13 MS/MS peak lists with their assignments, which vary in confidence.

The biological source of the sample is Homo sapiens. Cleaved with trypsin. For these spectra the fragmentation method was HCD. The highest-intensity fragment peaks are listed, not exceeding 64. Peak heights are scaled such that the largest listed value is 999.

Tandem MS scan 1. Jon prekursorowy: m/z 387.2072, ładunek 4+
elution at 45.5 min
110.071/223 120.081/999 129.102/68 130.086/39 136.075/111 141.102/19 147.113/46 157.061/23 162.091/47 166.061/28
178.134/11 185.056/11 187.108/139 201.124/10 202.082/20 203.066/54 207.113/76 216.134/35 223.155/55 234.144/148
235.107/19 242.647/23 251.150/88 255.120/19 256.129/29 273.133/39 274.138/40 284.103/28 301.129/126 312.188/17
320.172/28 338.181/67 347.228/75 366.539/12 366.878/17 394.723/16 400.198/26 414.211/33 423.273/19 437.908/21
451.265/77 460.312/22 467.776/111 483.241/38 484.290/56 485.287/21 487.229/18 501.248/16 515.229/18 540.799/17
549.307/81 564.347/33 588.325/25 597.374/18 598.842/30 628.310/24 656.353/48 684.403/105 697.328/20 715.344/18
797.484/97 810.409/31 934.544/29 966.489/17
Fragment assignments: 110.071 imm H, 120.081 imm F, 129.102 y1-H2O, 130.086 y1-NH3, 136.075 imm Y, 147.113 y1, 185.056 internal SN(deam)-H2O, 201.124 internal LS, 203.066 internal SN(deam), 207.113 a2, 216.134 y2-H2O, 223.155 internal HL-CO, 234.144 y2, 235.107 b2, 242.647 y4^2+, 251.150 internal HL, 273.133 internal YH-CO, 301.129 internal YH, 312.188 y8^3+, 320.172 internal HLS-H2O, 338.181 internal HLS, 347.228 y3, 366.539 y9^3+, 400.198 internal VYH, 414.211 internal YHL, 437.908 y11^3+, 451.265 internal HLSI, 467.776 y8^2+, 484.290 y4, 501.248 internal YHLS, 540.799 y9-NH3^2+, 549.307 y9^2+, 597.374 y5, 598.842 y10^2+, 656.353 y11^2+, 684.403 y6, 797.484 y7, 934.544 y8
Sequence: FSN(deam)VYHLSIHISK 99%
Chemical formula: C72H108N18O20
Precursor error: +0.6 ppm
Residues the ladder does not order: F1-S2

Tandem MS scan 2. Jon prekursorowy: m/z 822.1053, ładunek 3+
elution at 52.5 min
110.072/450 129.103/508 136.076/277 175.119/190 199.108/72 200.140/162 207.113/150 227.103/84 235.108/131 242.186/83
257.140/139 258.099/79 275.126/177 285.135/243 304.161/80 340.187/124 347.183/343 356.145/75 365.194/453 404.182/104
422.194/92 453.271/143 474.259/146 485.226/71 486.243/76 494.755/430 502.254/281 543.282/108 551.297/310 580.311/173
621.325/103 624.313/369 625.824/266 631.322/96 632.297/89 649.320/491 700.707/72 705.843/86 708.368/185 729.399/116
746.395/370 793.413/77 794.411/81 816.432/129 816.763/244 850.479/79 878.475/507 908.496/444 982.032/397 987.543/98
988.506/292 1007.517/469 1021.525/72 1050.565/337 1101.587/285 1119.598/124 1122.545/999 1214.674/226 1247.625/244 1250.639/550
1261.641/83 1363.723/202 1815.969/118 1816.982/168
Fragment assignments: 110.072 imm H, 136.076 imm Y, 175.119 y1, 200.140 a2, 242.186 internal LK, 257.140 internal HF-CO, 275.126 internal HH, 285.135 internal HF, 304.161 y2, 340.187 internal PLE, 347.183 b3-H2O, 365.194 b3, 422.194 internal HHF, 453.271 internal PLEL, 474.259 a4, 485.226 b4-NH3, 486.243 b8-NH3^2+, 494.755 b8^2+, 502.254 b4, 551.297 b9^2+, 580.311 y4, 621.325 a5, 625.824 y10^2+, 632.297 b5-NH3, 649.320 b5, 700.707 y17^3+, 708.368 y5, 729.399 b12^2+, 746.395 y18^3+, 816.432 prec-NH3^3+, 816.763 prec-NH3^3+ isotope, 878.475 y7, 908.496 y15^2+, 982.032 y16^2+, 988.506 b8, 1007.517 y8, 1050.565 y17^2+, 1101.587 b9, 1122.545 y9, 1214.674 b10, 1250.639 y10, 1363.723 y11
Sequence: NLHHFPLELLKDEGLQYLER 99%
Chemical formula: C113H174N30O32
Precursor error: +1.2 ppm
Residues the ladder does not order: N1-L2, P6-E8, G14-L15, Y17-L18

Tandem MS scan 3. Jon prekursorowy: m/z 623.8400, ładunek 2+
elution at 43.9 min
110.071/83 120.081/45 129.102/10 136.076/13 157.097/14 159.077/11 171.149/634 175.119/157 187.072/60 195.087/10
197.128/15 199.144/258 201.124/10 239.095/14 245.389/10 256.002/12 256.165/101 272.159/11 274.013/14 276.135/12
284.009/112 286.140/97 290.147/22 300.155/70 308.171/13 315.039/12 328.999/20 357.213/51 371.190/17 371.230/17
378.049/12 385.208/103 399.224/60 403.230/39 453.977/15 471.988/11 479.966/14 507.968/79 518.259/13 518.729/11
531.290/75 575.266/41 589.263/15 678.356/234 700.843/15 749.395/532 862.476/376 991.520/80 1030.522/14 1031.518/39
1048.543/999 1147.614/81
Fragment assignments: 120.081 imm F, 129.102 internal VG-CO, 157.097 internal VG, 159.077 internal GE-CO, 171.149 a2, 175.119 y1, 187.072 internal GE, 199.144 b2, 256.165 b3, 276.135 internal FQ, 286.140 internal VGE, 290.147 y2, 300.155 internal GEI, 357.213 a4, 371.190 internal GEIA, 385.208 b4, 399.224 internal VGEI, 403.230 y3, 531.290 y4, 678.356 y5, 749.395 y6, 862.476 y7, 991.520 y8, 1030.522 y9-H2O, 1031.518 y9-NH3, 1048.543 y9, 1147.614 y10
Sequence: VVGEIAFQLDR 90%
Chemical formula: C56H91N15O17
Precursor error: -5.0 ppm
Residues the ladder does not order: none

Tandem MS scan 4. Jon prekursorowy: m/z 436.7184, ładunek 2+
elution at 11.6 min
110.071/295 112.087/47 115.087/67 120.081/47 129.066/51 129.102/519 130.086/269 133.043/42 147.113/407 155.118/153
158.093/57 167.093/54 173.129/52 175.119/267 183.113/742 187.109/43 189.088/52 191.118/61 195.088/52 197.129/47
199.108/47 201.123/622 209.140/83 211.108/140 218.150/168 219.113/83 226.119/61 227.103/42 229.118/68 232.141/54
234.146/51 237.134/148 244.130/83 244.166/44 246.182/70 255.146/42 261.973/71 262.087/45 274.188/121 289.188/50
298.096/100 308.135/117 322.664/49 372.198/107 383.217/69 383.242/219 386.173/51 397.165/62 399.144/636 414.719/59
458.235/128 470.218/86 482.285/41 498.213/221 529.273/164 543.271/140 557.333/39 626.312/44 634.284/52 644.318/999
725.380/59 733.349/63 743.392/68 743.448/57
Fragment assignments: 110.071 imm H, 129.102 y1-H2O, 130.086 y1-NH3, 133.043 imm C(cam), 147.113 y1, 201.123 a2, 211.108 b2-H2O, 229.118 b2, 246.182 y2, 322.664 y5^2+, 372.198 y6^2+, 383.242 y3, 397.165 internal C(cam)HV, 399.144 internal TC(cam)H, 498.213 internal VTC(cam)H, 543.271 y4, 626.312 y5-H2O, 644.318 y5, 725.380 y6-H2O, 743.392 y6
Sequence: (ac)-SVTC(cam)HVK 99%
Chemical formula: C36H61N11O12S
Precursor error: +0.1 ppm
Residues the ladder does not order: none

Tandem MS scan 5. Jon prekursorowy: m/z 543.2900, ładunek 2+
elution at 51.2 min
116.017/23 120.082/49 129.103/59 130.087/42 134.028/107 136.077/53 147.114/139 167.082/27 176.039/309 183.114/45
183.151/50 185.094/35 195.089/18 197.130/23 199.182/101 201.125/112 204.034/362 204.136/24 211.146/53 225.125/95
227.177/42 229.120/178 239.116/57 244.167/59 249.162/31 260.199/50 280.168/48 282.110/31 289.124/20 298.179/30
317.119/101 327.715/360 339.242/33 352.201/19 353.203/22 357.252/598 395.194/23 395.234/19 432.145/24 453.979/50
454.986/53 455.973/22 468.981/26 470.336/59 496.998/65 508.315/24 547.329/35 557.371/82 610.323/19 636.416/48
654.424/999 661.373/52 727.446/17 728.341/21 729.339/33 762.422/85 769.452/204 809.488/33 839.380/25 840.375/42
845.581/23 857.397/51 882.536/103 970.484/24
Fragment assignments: 129.103 y1-H2O, 130.087 y1-NH3, 147.114 y1, 167.082 internal PS-H2O, 183.114 internal SL-H2O, 183.151 internal LP-CO, 185.094 internal PS, 201.125 internal SL, 211.146 internal LP, 229.120 internal LD, 260.199 y2, 280.168 internal PSL-H2O, 298.179 internal PSL, 327.715 y6^2+, 339.242 y3-H2O, 357.252 y3, 395.234 internal PSLP, 470.336 y4, 508.315 internal PSLPL, 557.371 y5, 636.416 y6-H2O, 654.424 y6, 769.452 y7, 882.536 y8
Sequence: (carb)-C(cam)LDPSLPLK 99%
Chemical formula: C47H80N12O15S
Precursor error: +6.2 ppm
Residues the ladder does not order: none

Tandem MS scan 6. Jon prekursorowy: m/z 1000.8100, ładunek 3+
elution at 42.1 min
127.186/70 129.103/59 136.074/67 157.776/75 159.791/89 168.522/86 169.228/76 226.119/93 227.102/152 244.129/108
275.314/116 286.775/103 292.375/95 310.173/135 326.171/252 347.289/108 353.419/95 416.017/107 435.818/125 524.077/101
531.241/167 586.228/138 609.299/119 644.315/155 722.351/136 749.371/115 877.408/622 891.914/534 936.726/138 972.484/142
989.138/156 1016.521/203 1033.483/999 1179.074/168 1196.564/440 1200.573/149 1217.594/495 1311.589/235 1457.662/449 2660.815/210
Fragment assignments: 129.103 y1-H2O, 136.074 imm Y, 227.102 internal PE, 244.129 internal DK, 310.173 y2, 326.171 internal PEV, 531.241 b5, 609.299 b12^2+, 644.315 b6, 722.351 b14^2+, 877.408 y7, 891.914 y15^2+, 1016.521 b10, 1033.483 y9, 1196.564 y10, 1200.573 b12-NH3, 1217.594 b12, 1457.662 y12
Sequence: ATDKDITGTLSNPEVFNYGVETHEAYK via the M+1 peak 90%
Chemical formula: C132H199N33O47
Residues the ladder does not order: A1-D5, T7-L10, S11-N12, P13-E14, F16-N17, G19-V20, E21-A25, Y26-K27

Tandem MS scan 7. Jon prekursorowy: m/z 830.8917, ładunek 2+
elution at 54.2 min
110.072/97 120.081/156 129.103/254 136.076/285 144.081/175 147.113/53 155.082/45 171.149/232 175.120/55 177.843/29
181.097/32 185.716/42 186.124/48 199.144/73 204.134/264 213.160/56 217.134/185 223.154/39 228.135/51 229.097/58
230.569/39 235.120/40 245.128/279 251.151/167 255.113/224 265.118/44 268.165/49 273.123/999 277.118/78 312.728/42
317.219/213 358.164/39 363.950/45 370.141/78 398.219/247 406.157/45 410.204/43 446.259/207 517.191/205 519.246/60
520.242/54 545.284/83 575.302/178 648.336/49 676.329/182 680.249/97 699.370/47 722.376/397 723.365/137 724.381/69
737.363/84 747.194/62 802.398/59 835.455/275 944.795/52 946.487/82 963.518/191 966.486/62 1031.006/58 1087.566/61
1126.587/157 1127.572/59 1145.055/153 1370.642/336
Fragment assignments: 120.081 imm F, 129.103 y1-H2O, 136.076 imm Y, 147.113 y1, 186.124 y2-H2O, 204.134 y2, 273.123 b2-H2O, 277.118 internal FE, 317.219 y3, 406.157 b3, 446.259 y4, 517.191 b4-H2O, 519.246 internal LFEE, 575.302 y5, 680.249 b5-H2O, 722.376 y6, 835.455 y7, 946.487 y8-NH3, 963.518 y8, 1126.587 y9, 1370.642 y11
Sequence: (ac)-FTDEYQLFEELGK 99%
Chemical formula: C77H109N15O26
Precursor error: +1.2 ppm
Residues the ladder does not order: F1-T2

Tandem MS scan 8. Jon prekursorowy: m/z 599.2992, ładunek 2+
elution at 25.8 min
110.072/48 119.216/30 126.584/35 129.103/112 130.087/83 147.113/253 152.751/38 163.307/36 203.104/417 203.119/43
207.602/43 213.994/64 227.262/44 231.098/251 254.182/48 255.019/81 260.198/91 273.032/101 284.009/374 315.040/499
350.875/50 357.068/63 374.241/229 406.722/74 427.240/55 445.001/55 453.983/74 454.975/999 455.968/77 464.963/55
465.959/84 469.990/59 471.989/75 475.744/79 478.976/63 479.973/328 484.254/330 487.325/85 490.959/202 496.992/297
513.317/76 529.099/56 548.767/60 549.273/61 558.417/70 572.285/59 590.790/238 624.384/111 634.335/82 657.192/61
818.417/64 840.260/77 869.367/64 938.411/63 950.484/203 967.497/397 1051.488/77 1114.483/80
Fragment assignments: 110.072 imm H, 129.103 y1-H2O, 130.087 y1-NH3, 147.113 y1, 203.104 a2, 231.098 b2, 260.198 y2, 374.241 y3, 475.744 y8-NH3^2+, 484.254 y8^2+, 487.325 y4, 590.790 prec-NH3^2+, 624.384 y5, 967.497 y8, 1051.488 b9
Sequence: TENNDHINLK 60%; or TENNN(deam)HINLK 15%; or TENN(deam)NHINLK 10%

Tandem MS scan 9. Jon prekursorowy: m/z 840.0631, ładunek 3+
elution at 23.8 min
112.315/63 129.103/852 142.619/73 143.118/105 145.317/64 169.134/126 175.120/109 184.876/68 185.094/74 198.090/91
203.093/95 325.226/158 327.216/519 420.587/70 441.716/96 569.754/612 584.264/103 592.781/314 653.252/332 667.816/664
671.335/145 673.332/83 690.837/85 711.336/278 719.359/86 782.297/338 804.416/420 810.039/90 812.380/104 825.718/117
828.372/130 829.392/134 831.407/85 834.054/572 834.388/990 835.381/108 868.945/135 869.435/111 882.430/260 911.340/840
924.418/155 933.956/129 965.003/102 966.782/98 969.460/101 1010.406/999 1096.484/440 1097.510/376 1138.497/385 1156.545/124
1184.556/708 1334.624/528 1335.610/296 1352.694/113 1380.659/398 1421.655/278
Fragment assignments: 143.118 a2, 175.120 y1, 185.094 internal PS, 325.226 internal PVK, 327.216 b3, 441.716 b8^2+, 569.754 y9^2+, 584.264 b11-NH3^2+, 592.781 b11^2+, 653.252 y5, 667.816 y11^2+, 671.335 b6, 690.837 b13^2+, 711.336 y12^2+, 782.297 y6, 804.416 b15^2+, 834.054 prec-H2O^3+, 834.388 prec-NH3^3+, 868.945 b16^2+, 882.430 b8, 911.340 y7, 924.418 y16^2+, 969.460 b9, 1010.406 y8, 1096.484 y19^2+, 1097.510 b10, 1138.497 y9, 1184.556 b11, 1334.624 y11, 1380.659 b13, 1421.655 y12
Sequence: GLRPSC(cam)PNSQSPVKVEETC(cam)GC(cam)R 99%
Chemical formula: C100H168N34O36S3
Precursor error: +6.0 ppm
Residues the ladder does not order: G1-R3, P4-C6, P7-N8, P12-V13, T18-C21

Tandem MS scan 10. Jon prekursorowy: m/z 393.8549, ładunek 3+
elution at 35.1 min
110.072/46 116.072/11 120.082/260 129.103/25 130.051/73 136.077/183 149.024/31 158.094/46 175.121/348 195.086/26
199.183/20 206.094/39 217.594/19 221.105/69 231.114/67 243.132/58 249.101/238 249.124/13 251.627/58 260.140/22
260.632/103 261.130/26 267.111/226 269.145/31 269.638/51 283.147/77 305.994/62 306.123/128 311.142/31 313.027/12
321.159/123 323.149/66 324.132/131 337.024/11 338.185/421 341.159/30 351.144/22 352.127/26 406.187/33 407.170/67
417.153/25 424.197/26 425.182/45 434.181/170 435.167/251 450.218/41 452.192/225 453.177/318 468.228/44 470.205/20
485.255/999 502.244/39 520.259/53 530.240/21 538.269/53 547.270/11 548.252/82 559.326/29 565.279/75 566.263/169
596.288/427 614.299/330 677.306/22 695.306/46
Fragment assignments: 110.072 imm H, 120.082 imm F, 136.077 imm Y, 158.094 y1-NH3, 175.121 y1, 243.132 y3^2+, 249.101 b2-H2O, 267.111 b2, 283.147 internal FY-CO, 306.123 b3-H2O, 311.142 internal FY, 321.159 y2-NH3, 324.132 b3, 338.185 y2, 425.182 a4, 435.167 b4-H2O, 453.177 b4, 468.228 y3-NH3, 485.255 y3, 538.269 a5, 548.252 b5-H2O, 566.263 b5, 596.288 y4-H2O, 614.299 y4, 695.306 b6
Sequence: EHGQ(deam)IEFYR 99%
Chemical formula: C53H74N14O17
Precursor error: +6.1 ppm
Residues the ladder does not order: E1-H2

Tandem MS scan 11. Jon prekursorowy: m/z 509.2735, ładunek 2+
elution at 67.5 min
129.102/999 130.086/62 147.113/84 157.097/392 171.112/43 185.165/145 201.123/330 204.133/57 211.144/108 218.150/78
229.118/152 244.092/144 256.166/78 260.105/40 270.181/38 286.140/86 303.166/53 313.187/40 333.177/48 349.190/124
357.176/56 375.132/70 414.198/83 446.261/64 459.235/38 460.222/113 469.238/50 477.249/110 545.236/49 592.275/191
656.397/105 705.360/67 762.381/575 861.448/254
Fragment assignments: 129.102 a1, 130.086 y1-NH3, 147.113 y1, 157.097 b1, 171.112 internal GL, 201.123 y2-NH3, 218.150 y2, 229.118 internal LD, 244.092 internal DQ, 256.166 b2, 260.105 internal QM, 270.181 internal VGL, 286.140 internal GLD, 313.187 b3, 349.190 y3, 357.176 internal LDQ, 375.132 internal DQM, 414.198 internal GLDQ, 459.235 y4-H2O, 460.222 y4-NH3, 477.249 y4, 592.275 y5, 705.360 y6, 762.381 y7, 861.448 y8
Sequence: (carb)-IVGLDQMAK 99%
Chemical formula: C43H76N12O14S
Precursor error: -0.0 ppm
Residues the ladder does not order: none

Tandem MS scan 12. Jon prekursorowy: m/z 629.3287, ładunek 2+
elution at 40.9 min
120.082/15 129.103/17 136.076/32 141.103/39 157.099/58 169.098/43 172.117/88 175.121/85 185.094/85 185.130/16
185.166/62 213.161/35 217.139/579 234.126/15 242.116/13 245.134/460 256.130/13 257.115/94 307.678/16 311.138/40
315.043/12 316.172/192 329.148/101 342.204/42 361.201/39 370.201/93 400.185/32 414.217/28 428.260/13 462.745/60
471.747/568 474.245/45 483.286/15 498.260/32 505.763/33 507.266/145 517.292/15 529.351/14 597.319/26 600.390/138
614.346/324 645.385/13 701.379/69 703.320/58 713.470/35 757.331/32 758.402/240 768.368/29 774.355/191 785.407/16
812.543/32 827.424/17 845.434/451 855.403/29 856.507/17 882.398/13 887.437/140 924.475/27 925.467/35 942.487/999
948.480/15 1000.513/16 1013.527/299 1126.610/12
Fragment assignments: 129.103 internal GV-CO, 141.103 internal AP-CO, 157.099 internal GV, 169.098 internal AP, 175.121 y1, 185.094 internal PS, 185.130 internal LA, 217.139 a2, 242.116 internal PSG, 245.134 b2, 256.130 internal APS, 316.172 b3, 329.148 internal PSGS, 361.201 y2, 414.217 y8-H2O^2+, 462.745 y9-H2O^2+, 471.747 y9^2+, 498.260 y10-H2O^2+, 507.266 y10^2+, 517.292 y4, 597.319 y5-NH3, 614.346 y5, 701.379 y6, 758.402 y7, 827.424 y8-H2O, 845.434 y8, 924.475 y9-H2O, 925.467 y9-NH3, 942.487 y9, 1013.527 y10, 1126.610 y11
Sequence: MLAPSGSPGVWR 99%
Chemical formula: C56H88N16O15S
Precursor error: +7.4 ppm
Residues the ladder does not order: G9-V10

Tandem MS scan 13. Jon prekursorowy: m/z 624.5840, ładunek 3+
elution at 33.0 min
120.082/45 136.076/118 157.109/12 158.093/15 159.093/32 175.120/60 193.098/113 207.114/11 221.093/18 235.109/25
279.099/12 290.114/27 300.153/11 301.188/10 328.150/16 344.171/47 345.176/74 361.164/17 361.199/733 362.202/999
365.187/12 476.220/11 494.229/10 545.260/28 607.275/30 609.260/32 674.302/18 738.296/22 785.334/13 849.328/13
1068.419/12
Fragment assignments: 120.082 imm F, 136.076 imm Y, 193.098 a2, 221.093 b2, 290.114 b3-H2O, 301.188 y3-CH4SO, 365.187 y3, 476.220 y4-H2O, 494.229 y4, 545.260 y5-CH4SO, 609.260 y5, 674.302 y6-CH4SO, 738.296 y6, 849.328 y7-NH3, 1068.419 y9
Sequence: GYSAYDFSDQEDEM(ox)AK 90%
Chemical formula: C79H110N18O33S
Precursor error: +5.2 ppm
Residues the ladder does not order: G1-Y2, S3-F7, S8-Q10, M14-K16